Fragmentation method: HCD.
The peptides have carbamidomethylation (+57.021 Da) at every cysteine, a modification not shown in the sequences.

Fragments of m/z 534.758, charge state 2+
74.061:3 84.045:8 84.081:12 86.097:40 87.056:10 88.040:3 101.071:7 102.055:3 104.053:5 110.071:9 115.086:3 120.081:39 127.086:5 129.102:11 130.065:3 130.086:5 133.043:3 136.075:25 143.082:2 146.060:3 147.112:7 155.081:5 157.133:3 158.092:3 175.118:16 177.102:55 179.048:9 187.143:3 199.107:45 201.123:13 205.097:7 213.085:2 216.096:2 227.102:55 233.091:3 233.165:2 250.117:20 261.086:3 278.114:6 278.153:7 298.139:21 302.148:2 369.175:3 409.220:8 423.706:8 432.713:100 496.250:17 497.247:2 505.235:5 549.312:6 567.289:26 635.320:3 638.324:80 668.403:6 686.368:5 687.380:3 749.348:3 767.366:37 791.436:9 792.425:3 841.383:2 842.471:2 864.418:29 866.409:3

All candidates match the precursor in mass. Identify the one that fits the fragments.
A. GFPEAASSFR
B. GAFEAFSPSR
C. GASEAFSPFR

Answer: A (GFPEAASSFR).

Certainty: 99%
Assigned peaks:
y8^2+: 432.71
y6: 638.32
a2: 177.10
internal PE: 227.10
internal PE-CO: 199.11
immonium F: 120.08
y7: 767.37
y8: 864.42
y5: 567.29
internal PEA: 298.14
y4: 496.25
y1: 175.12
y3: 409.22
immonium E-H2O: 84.05
y8-H2O^2+: 423.71
b2: 205.10
y1-NH3: 158.09
immonium E: 102.06
internal PEAA: 369.18
internal AA-CO: 115.09
b3: 302.15
internal AA: 143.08